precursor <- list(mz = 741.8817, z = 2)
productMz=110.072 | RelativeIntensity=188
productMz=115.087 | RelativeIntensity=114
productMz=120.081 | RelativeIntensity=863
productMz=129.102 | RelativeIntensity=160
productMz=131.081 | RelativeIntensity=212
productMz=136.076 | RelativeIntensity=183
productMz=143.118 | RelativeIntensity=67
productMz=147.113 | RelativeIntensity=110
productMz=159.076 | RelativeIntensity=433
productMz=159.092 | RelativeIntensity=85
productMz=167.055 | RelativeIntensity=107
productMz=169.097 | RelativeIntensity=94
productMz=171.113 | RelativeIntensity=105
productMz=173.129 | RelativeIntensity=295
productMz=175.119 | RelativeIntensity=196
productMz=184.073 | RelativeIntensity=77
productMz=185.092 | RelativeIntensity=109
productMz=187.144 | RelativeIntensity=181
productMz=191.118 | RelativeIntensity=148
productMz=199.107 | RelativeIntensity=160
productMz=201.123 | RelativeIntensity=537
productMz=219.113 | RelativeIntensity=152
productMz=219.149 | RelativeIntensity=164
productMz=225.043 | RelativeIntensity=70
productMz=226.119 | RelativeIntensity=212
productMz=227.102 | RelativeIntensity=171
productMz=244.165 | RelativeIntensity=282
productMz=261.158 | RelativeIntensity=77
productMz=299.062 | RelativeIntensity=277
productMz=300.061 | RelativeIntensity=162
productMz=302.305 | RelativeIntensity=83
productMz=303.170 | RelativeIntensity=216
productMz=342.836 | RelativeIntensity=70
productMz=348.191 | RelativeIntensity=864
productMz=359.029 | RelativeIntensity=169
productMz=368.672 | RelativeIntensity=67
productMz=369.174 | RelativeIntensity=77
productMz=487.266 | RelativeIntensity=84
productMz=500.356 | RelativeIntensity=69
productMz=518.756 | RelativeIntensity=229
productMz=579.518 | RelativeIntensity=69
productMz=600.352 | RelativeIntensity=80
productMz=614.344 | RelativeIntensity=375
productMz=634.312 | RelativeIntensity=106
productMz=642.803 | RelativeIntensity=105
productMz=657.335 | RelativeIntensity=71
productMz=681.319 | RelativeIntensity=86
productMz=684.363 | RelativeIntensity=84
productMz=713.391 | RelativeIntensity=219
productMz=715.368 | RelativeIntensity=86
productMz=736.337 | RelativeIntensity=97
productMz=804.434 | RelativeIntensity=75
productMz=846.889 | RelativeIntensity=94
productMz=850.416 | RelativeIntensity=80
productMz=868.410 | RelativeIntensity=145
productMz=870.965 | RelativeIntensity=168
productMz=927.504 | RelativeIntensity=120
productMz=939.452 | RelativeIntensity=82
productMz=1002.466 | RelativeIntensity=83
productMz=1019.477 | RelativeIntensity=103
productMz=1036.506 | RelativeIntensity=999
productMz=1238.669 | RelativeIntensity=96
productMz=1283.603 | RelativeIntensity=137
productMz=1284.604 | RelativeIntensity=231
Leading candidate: SLFVPASFASNTNK
Confidence in the match: high, 99%
Molecular formula: C67H103N17O21 | Bonds covered: 8 of 13 | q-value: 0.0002 | Protein match: Ammonium-dependent carbamoyl phosphate synthetase (A0A0F7SR08) | Observed mass: 1481.749 Da | Residues the ladder does not order: S1-L2, S7-F8, A9-T12
Fragment ions: imm. F at 120.081, y1-H2O at 129.102, y1 at 147.113, a2 at 173.129, b2 at 201.123, y2 at 261.158, b3 at 348.191, y10++ at 518.756, y6 at 634.312, y8 at 868.410, y9 at 939.452, y10-NH3 at 1019.477, y10 at 1036.506

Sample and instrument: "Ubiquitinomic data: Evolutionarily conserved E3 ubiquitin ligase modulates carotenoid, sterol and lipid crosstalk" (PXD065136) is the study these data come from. This one is from Phaffia rhodozyma. Sample conditions: strain: CBS 6938; genotype: wild type; material: cells; time: 12 h culture; extract: K-ε-GG ubiquitin remnant peptide enrichment. Digested with trypsin. Instrument used: Q Exactive HF-X. Fragmentation used: HCD.